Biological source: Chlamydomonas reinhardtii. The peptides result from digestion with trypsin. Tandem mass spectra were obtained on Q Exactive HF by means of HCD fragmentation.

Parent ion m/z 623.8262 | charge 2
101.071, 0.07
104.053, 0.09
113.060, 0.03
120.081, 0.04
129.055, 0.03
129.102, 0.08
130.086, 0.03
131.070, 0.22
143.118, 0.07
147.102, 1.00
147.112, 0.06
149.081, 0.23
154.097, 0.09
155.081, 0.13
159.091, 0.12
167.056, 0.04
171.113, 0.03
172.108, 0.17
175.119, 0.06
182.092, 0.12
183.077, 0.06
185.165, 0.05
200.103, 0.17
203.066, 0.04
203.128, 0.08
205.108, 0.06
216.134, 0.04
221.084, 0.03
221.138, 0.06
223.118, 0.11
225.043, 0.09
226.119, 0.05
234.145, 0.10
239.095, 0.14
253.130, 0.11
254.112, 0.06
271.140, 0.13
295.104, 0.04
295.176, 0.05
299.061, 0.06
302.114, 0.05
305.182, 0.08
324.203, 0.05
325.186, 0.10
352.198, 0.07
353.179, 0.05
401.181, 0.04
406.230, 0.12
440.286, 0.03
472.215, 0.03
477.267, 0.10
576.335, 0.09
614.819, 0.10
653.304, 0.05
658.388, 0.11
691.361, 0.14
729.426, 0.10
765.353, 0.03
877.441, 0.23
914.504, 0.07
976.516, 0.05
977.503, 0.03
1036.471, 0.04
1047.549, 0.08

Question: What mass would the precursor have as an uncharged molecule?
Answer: By the relation M = (m/z − 1.00728) × 2, M is 1245.638 Da.

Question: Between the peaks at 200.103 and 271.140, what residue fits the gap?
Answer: Measured gap 71.037 versus residue mass 71.037: a match to alanine (A).

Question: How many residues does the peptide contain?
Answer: Length: 12 residues.

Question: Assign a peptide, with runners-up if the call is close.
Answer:
#1 QAAVWDVATASK (very high)

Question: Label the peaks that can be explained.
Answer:
m/z 101.071: a(1)
m/z 129.102: y(1)-H2O
m/z 130.086: y(1)-NH3
m/z 147.112: y(1)
m/z 159.091: W immonium
m/z 172.108: a(2)
m/z 182.092: b(2)-H2O
m/z 183.077: b(2)-NH3
m/z 200.103: b(2)
m/z 216.134: y(2)-H2O
m/z 234.145: y(2)
m/z 253.130: b(3)-H2O
m/z 254.112: b(3)-NH3
m/z 271.140: b(3)
m/z 305.182: y(3)
m/z 352.198: b(4)-H2O
m/z 353.179: b(4)-NH3
m/z 401.181: internal VWD
m/z 406.230: y(4)
m/z 477.267: y(5)
m/z 576.335: y(6)
m/z 614.819: prec-H2O++
m/z 653.304: b(6)-H2O
m/z 691.361: y(7)
m/z 877.441: y(8)
m/z 976.516: y(9)
m/z 1047.549: y(10)

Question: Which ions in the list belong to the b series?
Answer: b2 and b3.